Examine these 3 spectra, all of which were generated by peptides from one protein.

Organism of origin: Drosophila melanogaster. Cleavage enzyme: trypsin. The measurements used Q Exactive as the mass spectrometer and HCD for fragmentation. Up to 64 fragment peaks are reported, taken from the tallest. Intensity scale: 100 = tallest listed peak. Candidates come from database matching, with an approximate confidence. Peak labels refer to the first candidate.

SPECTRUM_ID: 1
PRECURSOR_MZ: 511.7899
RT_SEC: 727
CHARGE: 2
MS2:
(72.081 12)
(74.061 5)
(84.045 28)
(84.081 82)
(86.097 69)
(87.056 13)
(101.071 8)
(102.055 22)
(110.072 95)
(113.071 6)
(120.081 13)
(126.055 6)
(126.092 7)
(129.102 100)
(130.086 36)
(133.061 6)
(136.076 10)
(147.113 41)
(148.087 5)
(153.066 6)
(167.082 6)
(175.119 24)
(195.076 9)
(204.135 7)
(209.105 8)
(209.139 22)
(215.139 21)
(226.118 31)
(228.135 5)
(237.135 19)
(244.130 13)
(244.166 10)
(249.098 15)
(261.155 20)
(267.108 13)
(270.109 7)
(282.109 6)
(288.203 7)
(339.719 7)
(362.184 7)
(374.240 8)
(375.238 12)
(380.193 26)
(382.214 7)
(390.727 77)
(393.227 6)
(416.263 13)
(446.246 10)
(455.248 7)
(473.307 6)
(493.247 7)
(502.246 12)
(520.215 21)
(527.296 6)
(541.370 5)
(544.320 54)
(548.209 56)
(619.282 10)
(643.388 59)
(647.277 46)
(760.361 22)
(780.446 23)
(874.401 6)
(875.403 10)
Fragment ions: 175.119 is y1 | 288.203 is y2 | 416.263 is y3 | 544.320 is y4 | 643.388 is y5 | 780.446 is y6 | 390.727 is y6²⁺ | 455.248 is y7²⁺ | 380.193 is b3 | 527.296 is y4-NH3 | 382.214 is y6-NH3²⁺ | 446.246 is y7-H2O²⁺ | 362.184 is b3-H2O | 215.139 is a2 | 72.081 is V immonium | 84.045 is E-H2O immonium | 86.097 is L/I immonium | 101.071 is Q immonium | 102.055 is E immonium | 110.072 is H immonium
Potential peptides:
#1 LEHVQQLR [0.99]

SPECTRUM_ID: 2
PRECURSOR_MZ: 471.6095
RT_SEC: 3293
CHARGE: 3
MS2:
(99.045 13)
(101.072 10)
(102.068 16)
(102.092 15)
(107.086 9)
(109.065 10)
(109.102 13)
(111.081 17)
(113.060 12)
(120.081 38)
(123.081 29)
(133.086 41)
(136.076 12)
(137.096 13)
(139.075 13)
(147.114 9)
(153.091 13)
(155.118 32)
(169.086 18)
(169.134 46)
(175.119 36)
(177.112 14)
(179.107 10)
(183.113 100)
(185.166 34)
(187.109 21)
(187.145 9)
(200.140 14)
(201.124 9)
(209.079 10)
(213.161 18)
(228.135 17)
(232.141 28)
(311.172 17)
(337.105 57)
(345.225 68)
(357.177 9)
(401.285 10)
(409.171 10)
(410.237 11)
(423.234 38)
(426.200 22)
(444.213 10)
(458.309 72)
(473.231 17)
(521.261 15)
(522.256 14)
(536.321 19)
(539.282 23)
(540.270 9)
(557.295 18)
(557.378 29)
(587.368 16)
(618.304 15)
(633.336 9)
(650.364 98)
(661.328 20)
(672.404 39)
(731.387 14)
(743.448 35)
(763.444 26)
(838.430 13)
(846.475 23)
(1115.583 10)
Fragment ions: 175.119 is y1 | 232.141 is y2 | 345.225 is y3 | 458.309 is y4 | 557.378 is y5 | 672.404 is y6 | 743.448 is y7 | 228.135 is b2 | 357.177 is b3 | 444.213 is b4 | 557.295 is b5 | 426.200 is b4-H2O | 539.282 is b5-H2O | 540.270 is b5-NH3 | 838.430 is b8-H2O | 101.072 is a1 | 200.140 is a2
Potential peptides:
#1 QVESLIADVLLGR [0.99]

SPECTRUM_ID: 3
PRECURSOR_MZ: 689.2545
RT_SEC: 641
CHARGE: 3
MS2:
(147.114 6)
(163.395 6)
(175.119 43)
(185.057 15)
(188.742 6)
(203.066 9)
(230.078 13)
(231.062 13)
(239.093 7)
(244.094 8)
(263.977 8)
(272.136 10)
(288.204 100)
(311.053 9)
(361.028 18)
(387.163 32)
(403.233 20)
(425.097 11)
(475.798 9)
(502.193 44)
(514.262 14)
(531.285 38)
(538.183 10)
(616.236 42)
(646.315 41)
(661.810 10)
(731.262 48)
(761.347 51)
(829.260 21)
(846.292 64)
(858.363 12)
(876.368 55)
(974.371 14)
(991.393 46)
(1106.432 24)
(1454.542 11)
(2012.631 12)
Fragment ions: 175.119 is y1 | 288.204 is y2 | 403.233 is y3 | 531.285 is y4 | 646.315 is y5 | 761.347 is y6 | 876.368 is y7 | 991.393 is y8 | 1106.432 is y9 | 272.136 is b2 | 387.163 is b3 | 502.193 is b4 | 616.236 is b5 | 731.262 is b6 | 846.292 is b7 | 538.183 is b9²⁺ | 514.262 is y4-NH3 | 858.363 is y7-H2O | 974.371 is y8-NH3 | 829.260 is b7-NH3 | 203.066 is internal DD-CO | 230.078 is internal DN | 231.062 is internal DD | 244.094 is internal DQ
Potential peptides:
#1 RDDDNDDNDDDDDQDIR [0.99]

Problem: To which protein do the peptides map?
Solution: Fat-body protein 1 (Fbp1, Q04691).

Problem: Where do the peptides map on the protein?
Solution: LEHVQQLR (106-113), RDDDNDDNDDDDDQDIR (358-374), QVESLIADVLLGR (711-723).

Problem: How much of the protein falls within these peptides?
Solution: The sequence coverage is 38 of 1029 residues, equal to 4%.